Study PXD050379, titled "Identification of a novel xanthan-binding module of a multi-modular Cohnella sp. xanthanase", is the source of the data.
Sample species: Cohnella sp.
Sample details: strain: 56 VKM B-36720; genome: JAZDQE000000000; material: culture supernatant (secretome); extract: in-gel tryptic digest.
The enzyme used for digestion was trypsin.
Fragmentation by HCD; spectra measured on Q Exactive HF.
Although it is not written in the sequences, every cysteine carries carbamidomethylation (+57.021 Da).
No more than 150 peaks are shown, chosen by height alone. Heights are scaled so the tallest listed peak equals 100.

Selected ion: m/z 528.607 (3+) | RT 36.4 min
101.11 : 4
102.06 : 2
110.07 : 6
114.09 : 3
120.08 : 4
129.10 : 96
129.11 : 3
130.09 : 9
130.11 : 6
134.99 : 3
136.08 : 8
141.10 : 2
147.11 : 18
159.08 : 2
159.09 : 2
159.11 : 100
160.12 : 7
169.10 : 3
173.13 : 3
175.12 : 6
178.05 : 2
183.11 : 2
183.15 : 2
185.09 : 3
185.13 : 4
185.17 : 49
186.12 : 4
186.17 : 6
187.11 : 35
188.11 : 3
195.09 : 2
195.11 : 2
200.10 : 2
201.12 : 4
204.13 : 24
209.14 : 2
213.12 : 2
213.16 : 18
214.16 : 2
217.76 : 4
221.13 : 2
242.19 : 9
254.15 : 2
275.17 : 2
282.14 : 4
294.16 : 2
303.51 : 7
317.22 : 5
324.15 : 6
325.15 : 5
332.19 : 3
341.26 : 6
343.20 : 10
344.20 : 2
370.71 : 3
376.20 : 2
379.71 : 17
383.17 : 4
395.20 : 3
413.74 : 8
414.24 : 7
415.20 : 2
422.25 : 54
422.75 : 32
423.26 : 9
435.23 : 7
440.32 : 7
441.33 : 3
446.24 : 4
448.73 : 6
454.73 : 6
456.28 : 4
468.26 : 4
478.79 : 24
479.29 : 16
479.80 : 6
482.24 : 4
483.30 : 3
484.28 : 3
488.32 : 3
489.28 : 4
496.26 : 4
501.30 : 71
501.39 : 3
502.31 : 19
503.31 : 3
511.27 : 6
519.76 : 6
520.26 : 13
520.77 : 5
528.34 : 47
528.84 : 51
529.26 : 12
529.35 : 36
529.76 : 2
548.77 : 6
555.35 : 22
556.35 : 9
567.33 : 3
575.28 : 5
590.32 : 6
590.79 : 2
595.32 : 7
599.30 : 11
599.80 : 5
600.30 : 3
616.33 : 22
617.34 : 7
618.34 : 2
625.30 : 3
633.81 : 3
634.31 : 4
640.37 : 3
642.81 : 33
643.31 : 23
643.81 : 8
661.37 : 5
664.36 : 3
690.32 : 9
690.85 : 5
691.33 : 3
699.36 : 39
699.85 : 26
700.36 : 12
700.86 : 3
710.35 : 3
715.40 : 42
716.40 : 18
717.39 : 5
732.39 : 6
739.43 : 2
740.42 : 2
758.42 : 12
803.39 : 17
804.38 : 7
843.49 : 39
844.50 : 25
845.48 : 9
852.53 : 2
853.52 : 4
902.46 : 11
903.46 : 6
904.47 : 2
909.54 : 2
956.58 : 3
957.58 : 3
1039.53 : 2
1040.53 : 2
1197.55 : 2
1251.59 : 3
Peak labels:
147.11: y1
275.17: y2
332.19: y3
446.24: y4
575.28: y5
803.39: y7
902.46: y8
1039.53: y9
520.26: y9²⁺
548.77: y10²⁺
599.30: y11²⁺
642.81: y12²⁺
699.36: y13²⁺
187.11: b2
129.10: y1-H2O
130.09: y1-NH3
590.79: y11-NH3²⁺
633.81: y12-H2O²⁺
690.85: y13-NH3²⁺
169.10: b2-H2O
710.35: b14-H2O²⁺
159.11: a2
294.16: internal GHV
383.17: internal STGH
101.11: imm. K
102.06: imm. E
110.07: imm. H
130.11: y1-H2O+i
160.12: a2+i
188.11: b2+i
520.77: y9²⁺+i
599.80: y11²⁺+i
600.30: y11²⁺+2i
634.31: y12-H2O²⁺+i
643.31: y12²⁺+i
643.81: y12²⁺+2i
699.85: y13²⁺+i
700.36: y13²⁺+2i
903.46: y8+i
904.47: y8+2i
1040.53: y9+i
Candidate: SVISTGHVLDENGQK
Conf.: 95%
Mods: none
Formula: C66H110N20O25
Theoretical neutral mass: 1582.7951 Da
Bond coverage: 12 of 14
Likely co-fragmented peptide: VLKVDPSIGK, charge 2, m/z 528.33; its peaks: y2 204.13, b2 213.16, y3 317.22, b3 341.26, b4 440.32, y5 501.30, b5 555.35, y6 616.33, y7 715.40, b7 739.43, y8 843.49, b8 852.53, b9 909.54, y9 956.58